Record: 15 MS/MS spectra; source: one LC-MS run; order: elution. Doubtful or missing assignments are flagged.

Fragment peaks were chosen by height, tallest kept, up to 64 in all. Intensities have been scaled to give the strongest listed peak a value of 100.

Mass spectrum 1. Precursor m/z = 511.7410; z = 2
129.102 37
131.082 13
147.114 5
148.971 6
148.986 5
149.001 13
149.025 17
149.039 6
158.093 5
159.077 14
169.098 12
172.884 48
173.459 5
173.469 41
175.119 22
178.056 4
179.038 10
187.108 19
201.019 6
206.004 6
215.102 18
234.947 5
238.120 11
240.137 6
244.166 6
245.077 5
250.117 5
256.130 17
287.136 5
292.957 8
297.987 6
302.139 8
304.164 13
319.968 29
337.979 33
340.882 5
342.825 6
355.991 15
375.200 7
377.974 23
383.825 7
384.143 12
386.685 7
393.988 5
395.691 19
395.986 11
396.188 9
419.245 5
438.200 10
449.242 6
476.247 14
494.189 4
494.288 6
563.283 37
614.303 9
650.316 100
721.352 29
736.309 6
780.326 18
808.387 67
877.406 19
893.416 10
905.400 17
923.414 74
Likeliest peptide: VS[+27.9949]SASSTAER
Est. probability: 0.75
Also possible: [+27.9949]-VSSASSTAER 0.10
Ion assignments for the first candidate:
internal SA-CO	131.08
y(1)-NH3	158.09
internal SA	159.08
y(1)	175.12
a(2)	187.11
b(2)	215.10
y(2)-NH3	287.14
b(3)	302.14
y(2)	304.16
y(3)	375.20
y(8)-H2O 2+	395.69
y(8)-NH3 2+	396.19
y(4)	476.25
y(5)	563.28
y(6)	650.32
y(7)	721.35
y(8)	808.39
y(9)-H2O	905.40
y(9)	923.41

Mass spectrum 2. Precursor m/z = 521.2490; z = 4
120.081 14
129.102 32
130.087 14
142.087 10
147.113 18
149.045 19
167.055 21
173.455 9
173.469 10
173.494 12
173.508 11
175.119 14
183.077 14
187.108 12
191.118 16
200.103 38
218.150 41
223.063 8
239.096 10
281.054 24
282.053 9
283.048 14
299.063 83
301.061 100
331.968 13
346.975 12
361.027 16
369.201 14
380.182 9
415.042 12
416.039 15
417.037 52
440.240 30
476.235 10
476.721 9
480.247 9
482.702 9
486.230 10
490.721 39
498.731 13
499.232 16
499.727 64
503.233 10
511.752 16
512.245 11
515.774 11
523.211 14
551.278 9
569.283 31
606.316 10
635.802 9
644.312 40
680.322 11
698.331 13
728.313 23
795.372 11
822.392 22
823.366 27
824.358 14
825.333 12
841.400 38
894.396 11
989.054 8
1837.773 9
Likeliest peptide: K[+58.0055]STPKEETVNDPEEAGHR
Est. probability: 0.20
Also possible: KSTPK[+58.0055]EETVNDPEEAGHR 0.20
Ion assignments for the first candidate:
y(1)	175.12
y(3)	369.20
y(4)	440.24
b(8) 2+	480.25
y(5)-H2O	551.28
y(5)	569.28
b(11)-NH3 2+	635.80
b(11) 2+	644.31
y(6)-H2O	680.32
y(6)	698.33
y(7)	795.37
b(7)-NH3	841.40

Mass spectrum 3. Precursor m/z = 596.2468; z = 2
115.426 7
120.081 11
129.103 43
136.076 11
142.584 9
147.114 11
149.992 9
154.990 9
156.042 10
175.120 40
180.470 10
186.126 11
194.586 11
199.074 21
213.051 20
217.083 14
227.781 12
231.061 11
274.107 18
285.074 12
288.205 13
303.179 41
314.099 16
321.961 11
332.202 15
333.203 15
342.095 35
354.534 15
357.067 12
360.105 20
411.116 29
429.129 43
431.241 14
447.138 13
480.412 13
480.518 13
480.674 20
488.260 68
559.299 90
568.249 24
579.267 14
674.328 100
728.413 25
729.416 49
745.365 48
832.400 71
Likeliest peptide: [+27.9949]-DSESADAGGAQR
Est. probability: 0.85
Modifications: formylation on the N-terminus
Monoisotopic mass: 1190.4800 Da
Residues whose order the peaks leave open: D1-S2, G9-A10
Ion assignments:
y(1)	175.12
internal SE-H2O	199.07
b(2)-H2O	213.05
internal SE	217.08
b(2)	231.06
internal SAD	274.11
y(2)	303.18
b(3)-H2O	342.10
b(3)	360.11
b(4)-H2O	429.13
y(4)	431.24
b(4)	447.14
y(5)	488.26
y(6)	559.30
y(7)	674.33
y(8)	745.37
y(9)	832.40

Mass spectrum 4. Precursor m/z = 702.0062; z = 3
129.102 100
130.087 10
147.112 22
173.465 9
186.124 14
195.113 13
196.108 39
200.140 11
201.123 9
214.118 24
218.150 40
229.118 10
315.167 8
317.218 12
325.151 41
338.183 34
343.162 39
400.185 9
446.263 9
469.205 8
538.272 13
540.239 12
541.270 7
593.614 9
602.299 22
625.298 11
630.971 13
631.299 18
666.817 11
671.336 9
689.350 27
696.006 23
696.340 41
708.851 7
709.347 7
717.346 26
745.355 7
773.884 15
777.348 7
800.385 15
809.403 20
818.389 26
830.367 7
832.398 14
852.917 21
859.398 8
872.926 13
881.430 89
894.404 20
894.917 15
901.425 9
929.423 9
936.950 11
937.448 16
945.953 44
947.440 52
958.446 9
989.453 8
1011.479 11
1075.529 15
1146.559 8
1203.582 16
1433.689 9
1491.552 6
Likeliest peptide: [+27.9949]-GKEGSALTEGAKEEGGEEVAK
Est. probability: 0.90
Modifications: formylation on the N-terminus
Monoisotopic mass: 2102.9968 Da
Residues whose order the peaks leave open: G1-K2, G15-E17
Ion assignments:
y(1)-H2O	129.10
y(1)-NH3	130.09
y(1)	147.11
a(2)	186.12
b(2)-H2O	196.11
y(2)-H2O	200.14
y(2)-NH3	201.12
b(2)	214.12
y(2)	218.15
internal EV	229.12
a(3)	315.17
y(3)	317.22
b(3)-H2O	325.15
b(3)	343.16
b(4)	400.19
y(4)	446.26
b(5)-H2O	469.21
y(10) 2+	538.27
b(6)-H2O	540.24
y(12) 2+	602.30
y(19) 3+	630.97
y(13) 2+	666.82
b(7)	671.34
y(7)	689.35
parent-H2O 3+	696.01
parent-NH3 3+	696.34
y(14) 2+	717.35
y(15) 2+	773.88
y(8)-H2O	800.39
y(16) 2+	809.40
y(8)	818.39
y(17) 2+	852.92
y(18)-NH3 2+	872.93
y(18) 2+	881.43
b(18) 2+	894.40
b(9)	901.43
y(9)-H2O	929.42
y(19)-H2O 2+	936.95
y(19)-NH3 2+	937.45
y(19) 2+	945.95
y(9)	947.44
b(10)	958.45
b(11)-H2O	1011.48
y(10)	1075.53
y(11)	1146.56
y(12)	1203.58
y(14)	1433.69

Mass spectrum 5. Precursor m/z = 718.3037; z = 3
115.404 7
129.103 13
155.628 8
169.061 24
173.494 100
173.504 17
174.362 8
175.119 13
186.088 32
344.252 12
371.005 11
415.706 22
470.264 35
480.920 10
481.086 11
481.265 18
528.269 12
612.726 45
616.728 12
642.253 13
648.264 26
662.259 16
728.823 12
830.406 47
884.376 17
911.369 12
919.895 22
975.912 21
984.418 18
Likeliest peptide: GQEADLEAGGEEVPEANGSAGK and a calcium ion in place of two protons (+37.947 Da), position not fixed by the fragments
Est. probability: 0.40
Ion assignments:
y(1)-H2O	129.10
b(2)-NH3	169.06
b(2)	186.09
y(9) 2+	415.71
y(9)	830.41
y(18) 2+	884.38
y(19) 2+	919.90
y(20)-NH3 2+	975.91
y(20) 2+	984.42

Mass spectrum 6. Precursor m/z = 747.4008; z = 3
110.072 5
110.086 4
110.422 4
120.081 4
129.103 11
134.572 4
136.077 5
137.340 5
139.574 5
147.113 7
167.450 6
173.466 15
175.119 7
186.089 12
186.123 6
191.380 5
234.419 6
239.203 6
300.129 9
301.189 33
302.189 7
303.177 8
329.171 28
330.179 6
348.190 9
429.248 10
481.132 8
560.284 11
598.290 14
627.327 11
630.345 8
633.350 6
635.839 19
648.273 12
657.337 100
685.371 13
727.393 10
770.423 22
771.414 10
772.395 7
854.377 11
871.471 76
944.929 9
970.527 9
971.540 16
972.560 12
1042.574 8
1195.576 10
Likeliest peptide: DK[+58.0055]LKSELVANNVTLPAGEQR
Est. probability: 0.40
Also possible: DKLK[+58.0055]SELVANNVTLPAGEQR 0.35
Ion assignments for the first candidate:
y(1)	175.12
internal AN	186.09
internal ANN	300.13
y(2)	303.18
y(6) 2+	329.17
y(5)	560.28
b(11)-NH3 2+	627.33
b(5)	630.35
b(11) 2+	635.84
y(6)	657.34
b(12) 2+	685.37
b(13)-NH3 2+	727.39
y(7)	770.42
y(8)	871.47
y(9)	970.53
b(8)	971.54
b(9)	1042.57

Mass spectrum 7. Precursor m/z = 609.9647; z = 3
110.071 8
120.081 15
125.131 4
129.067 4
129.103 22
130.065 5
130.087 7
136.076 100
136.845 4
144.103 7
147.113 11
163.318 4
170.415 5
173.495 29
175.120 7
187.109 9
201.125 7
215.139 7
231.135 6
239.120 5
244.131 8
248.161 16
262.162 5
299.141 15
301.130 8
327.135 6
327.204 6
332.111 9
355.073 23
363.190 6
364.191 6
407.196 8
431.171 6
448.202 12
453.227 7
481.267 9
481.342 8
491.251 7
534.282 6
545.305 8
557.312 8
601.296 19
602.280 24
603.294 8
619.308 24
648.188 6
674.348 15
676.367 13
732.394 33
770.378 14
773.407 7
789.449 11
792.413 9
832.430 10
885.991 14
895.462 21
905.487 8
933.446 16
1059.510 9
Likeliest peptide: YGK[+58.0055]SLYYYIQQDTK
Est. probability: 0.70
Ion assignments:
y(1)-H2O	129.10
y(1)-NH3	130.09
Imm-Y	136.08
y(1)	147.11
internal SL	201.13
y(2)-NH3	231.14
internal GK[+58.0055]	244.13
y(2)	248.16
internal YY-CO	299.14
internal YY	327.14
y(3)	363.19
internal SLY	364.19
b(3)	407.20
y(4)	491.25
y(5)-H2O	601.30
y(5)-NH3	602.28
y(5)	619.31
y(6)	732.39
b(6)	770.38
y(7)	895.46
b(7)	933.45

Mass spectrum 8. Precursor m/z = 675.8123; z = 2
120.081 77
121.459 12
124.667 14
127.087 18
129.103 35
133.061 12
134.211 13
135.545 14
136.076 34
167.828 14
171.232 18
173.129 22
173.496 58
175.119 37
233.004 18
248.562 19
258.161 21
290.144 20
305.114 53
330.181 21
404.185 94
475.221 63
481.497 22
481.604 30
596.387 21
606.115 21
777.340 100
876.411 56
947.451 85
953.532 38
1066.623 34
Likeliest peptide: [+27.9949]-EFVAVTGAEEDR
Est. probability: 0.90
Modifications: formylation on the N-terminus
Monoisotopic mass: 1349.6099 Da
Residues whose order the peaks leave open: E1-F2, T6-E10
Ion assignments:
Imm-F	120.08
y(1)	175.12
y(2)	290.14
b(2)	305.11
b(3)	404.19
b(4)	475.22
y(7)	777.34
y(8)	876.41
y(9)	947.45

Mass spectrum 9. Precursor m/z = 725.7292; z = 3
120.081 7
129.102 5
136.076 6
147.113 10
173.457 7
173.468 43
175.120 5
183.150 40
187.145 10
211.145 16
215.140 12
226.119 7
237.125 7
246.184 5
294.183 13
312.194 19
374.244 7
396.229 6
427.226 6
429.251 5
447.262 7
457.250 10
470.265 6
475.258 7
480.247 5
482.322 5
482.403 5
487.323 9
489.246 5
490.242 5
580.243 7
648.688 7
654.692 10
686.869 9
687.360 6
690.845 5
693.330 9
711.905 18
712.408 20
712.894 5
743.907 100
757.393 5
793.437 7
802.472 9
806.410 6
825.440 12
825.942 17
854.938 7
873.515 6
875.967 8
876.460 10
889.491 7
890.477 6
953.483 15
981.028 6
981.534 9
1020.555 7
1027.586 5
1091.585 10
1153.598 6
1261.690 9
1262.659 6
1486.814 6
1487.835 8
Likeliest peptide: LTPITYPQGLAM[+15.9949]AK[+58.0055]EIGAVK
Est. probability: 0.75
Ion assignments:
y(1)-H2O	129.10
Imm-Y	136.08
y(1)	147.11
a(2)	187.15
b(2)	215.14
y(2)	246.18
b(3)-H2O	294.18
b(3)	312.19
y(4)	374.24
internal PQGL	396.23
internal PITY	475.26
y(5)	487.32
y(13)-NH3 2+	686.87
y(14)-CH4SO 2+	711.91
y(14)-CH4SO 2+ M+1	712.41
y(14) 2+	743.91
y(15)-CH4SO 2+	793.44
y(7)	802.47
y(15) 2+	825.44
y(15) 2+ M+1	825.94
y(8)	873.52
y(16) 2+	875.97
y(18) 2+	981.03
y(18) 2+ M+1	981.53
y(9)	1020.56
y(10)-CH4SO	1027.59
y(10)	1091.59
y(12)	1261.69
y(14)	1486.81

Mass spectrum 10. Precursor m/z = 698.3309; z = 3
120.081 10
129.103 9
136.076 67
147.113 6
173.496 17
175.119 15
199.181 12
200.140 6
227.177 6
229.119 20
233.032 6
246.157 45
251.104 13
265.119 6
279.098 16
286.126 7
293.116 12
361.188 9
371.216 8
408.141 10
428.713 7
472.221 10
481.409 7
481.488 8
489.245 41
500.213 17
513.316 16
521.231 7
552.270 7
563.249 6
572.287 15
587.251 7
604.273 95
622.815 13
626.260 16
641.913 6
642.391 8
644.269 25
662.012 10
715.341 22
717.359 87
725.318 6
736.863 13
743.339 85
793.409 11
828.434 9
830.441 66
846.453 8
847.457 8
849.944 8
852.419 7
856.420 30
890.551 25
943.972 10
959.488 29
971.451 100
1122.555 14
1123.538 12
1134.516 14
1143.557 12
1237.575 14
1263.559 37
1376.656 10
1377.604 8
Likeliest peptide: [+27.9949]-RAEDGSVIDYELIDQDAR
Est. probability: 0.75
Ion assignments:
Imm-Y	136.08
y(1)	175.12
internal LI-CO	199.18
internal LI	227.18
internal ID	229.12
y(2)	246.16
internal DY-CO	251.10
internal YE-CO	265.12
internal DY	279.10
internal YE	293.12
y(3)	361.19
internal DYE	408.14
b(8) 2+	428.71
y(4)-NH3	472.22
y(4)	489.25
b(4)	500.21
internal IDYE	521.23
y(5)-NH3	587.25
y(5)	604.27
b(6)-H2O	626.26
b(6)	644.27
a(7)	715.34
y(6)	717.36
b(7)	743.34
y(7)	830.44
b(8)	856.42
y(8)	959.49
b(9)	971.45
y(9)	1122.56
b(10)	1134.52
y(10)	1237.58
b(11)	1263.56
b(12)	1376.66

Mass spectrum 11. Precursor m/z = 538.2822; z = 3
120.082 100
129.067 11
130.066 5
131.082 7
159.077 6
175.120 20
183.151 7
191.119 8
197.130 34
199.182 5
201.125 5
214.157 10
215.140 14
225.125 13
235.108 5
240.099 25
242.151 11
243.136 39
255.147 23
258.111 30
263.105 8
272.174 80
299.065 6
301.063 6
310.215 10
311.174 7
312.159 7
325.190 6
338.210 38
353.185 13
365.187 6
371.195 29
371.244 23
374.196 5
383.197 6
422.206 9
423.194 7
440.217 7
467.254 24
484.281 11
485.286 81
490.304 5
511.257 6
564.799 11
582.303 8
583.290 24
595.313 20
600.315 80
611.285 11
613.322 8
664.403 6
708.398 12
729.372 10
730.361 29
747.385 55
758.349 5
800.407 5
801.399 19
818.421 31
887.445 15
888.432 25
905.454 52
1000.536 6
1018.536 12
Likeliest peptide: ELLEQIS[-18.0106]AFDNVPR
Est. probability: 0.65
Also possible: ELLE[-18.0106]QISAFDNVPR 0.10
Ion assignments for the first candidate:
Imm-F	120.08
y(1)	175.12
internal VP	197.13
internal QI-CO	214.16
a(2)	215.14
b(2)-H2O	225.13
internal FD-CO	235.11
internal EQ-H2O	240.10
internal QI	242.15
b(2)	243.14
y(2)-NH3	255.15
internal EQ	258.11
internal FD	263.11
y(2)	272.17
internal QIS[-18.0106]	311.17
b(3)-H2O	338.21
internal LEQ-H2O	353.19
y(6)-H2O 2+	365.19
internal LEQ	371.20
y(3)	371.24
y(6) 2+	374.20
internal EQIS[-18.0106]	440.22
b(4)-H2O	467.25
internal LLEQ	484.28
y(4)	485.29
y(10) 2+	564.80
y(5)-H2O	582.30
y(5)-NH3	583.29
b(5)-H2O	595.31
y(5)	600.32
b(5)	613.32
b(6)-H2O	708.40
y(6)-H2O	729.37
y(6)-NH3	730.36
y(6)	747.39
y(7)-H2O	800.41
y(7)-NH3	801.40
y(7)	818.42
y(8)	887.45
y(9)	1000.54

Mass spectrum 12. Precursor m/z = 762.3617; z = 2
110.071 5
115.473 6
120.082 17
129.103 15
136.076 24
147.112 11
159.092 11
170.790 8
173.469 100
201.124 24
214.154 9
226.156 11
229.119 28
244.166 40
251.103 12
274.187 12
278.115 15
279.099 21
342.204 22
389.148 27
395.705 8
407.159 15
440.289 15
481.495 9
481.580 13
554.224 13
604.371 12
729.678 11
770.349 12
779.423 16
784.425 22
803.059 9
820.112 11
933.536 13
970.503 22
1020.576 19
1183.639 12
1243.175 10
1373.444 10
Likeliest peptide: [+27.9949]-SYQFWDTQPVPK
Est. probability: 0.65
Also possible: S[+27.9949]YQFWDTQPVPK 0.20
Ion assignments for the first candidate:
Imm-F	120.08
y(1)-H2O	129.10
Imm-Y	136.08
y(1)	147.11
Imm-W	159.09
y(2)-H2O	226.16
y(2)	244.17
a(2)	251.10
b(2)	279.10
b(3)-H2O	389.15
b(3)	407.16
y(4)	440.29
b(4)	554.22
y(7)	784.43
y(8)	970.50

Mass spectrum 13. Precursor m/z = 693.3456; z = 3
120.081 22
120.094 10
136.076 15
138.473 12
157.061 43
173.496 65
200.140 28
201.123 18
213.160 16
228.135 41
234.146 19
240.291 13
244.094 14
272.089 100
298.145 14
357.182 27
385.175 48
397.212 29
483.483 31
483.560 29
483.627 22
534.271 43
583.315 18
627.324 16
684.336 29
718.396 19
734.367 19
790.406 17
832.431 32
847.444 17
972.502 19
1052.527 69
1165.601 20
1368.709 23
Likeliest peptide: [+27.9949]-GADLNLVDSLGYNALHYSK
Est. probability: 0.90
Modifications: formylation on the N-terminus
Monoisotopic mass: 2077.0116 Da
Residues whose order the peaks leave open: G1-A2, L6-V7, D8-S9, G11-Y12, A14-L15, S18-K19
Ion assignments:
Imm-Y	136.08
b(2)	157.06
internal LN-CO	200.14
internal SL	201.12
internal LV	213.16
internal LN	228.14
y(2)	234.15
a(3)	244.09
b(3)	272.09
a(4)	357.18
b(4)	385.18
y(3)	397.21
y(4)	534.27
y(10) 2+	583.32
y(12) 2+	684.34
y(6)	718.40
y(14) 2+	790.41
y(7)	832.43
y(15) 2+	847.44
y(9)	1052.53
y(10)	1165.60

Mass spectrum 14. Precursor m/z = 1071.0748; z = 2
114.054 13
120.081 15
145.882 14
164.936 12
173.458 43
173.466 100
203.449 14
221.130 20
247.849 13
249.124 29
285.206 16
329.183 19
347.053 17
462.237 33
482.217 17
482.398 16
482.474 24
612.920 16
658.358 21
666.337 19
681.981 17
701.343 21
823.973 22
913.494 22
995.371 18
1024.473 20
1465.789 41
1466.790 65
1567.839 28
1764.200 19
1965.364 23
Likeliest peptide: TFVNITPAEVGVLVGK[+226.0776]DR
Est. probability: 0.35
Ion assignments:
Imm-F	120.08
a(2)	221.13
b(2)	249.12
internal NIT	329.18
b(4)	462.24
b(6)-H2O	658.36
y(4)	701.34
y(6)	913.49
y(12)	1465.79
y(12) M+1	1466.79

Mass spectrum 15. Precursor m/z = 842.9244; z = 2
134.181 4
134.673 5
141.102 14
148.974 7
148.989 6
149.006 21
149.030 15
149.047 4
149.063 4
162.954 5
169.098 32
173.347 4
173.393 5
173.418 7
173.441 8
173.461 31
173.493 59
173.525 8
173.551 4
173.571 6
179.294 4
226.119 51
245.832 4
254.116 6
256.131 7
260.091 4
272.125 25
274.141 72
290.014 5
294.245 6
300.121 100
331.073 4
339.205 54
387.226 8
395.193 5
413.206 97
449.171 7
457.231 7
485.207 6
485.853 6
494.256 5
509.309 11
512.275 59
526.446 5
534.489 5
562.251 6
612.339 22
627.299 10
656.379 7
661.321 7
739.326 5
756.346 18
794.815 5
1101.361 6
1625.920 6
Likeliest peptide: [+27.9949]-DGVLVDEFGLPQIPAS
Est. probability: 0.85
Modifications: formylation on the N-terminus
Monoisotopic mass: 1683.8356 Da
Residues whose order the peaks leave open: D1-V3, F8-L10, P11-Q12, P14-S16
Ion assignments:
internal PA-CO	141.10
internal PA	169.10
internal PQ	226.12
y(3)-H2O	256.13
a(3)	272.13
y(3)	274.14
b(3)	300.12
internal LPQ	339.21
y(4)	387.23
b(4)-H2O	395.19
b(4)	413.21
internal DEFG	449.17
internal LVDE	457.23
b(5)	512.28
y(6)	612.34
b(6)	627.30
b(7)	756.35

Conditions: The sample comes from Homo sapiens. Sample conditions: material: immortalized podocytes, streptavidin pulldown; treatment: BioID bait Rac1; genotype: wild type. Cleavage enzyme: trypsin. Analysis was carried out on Orbitrap Fusion.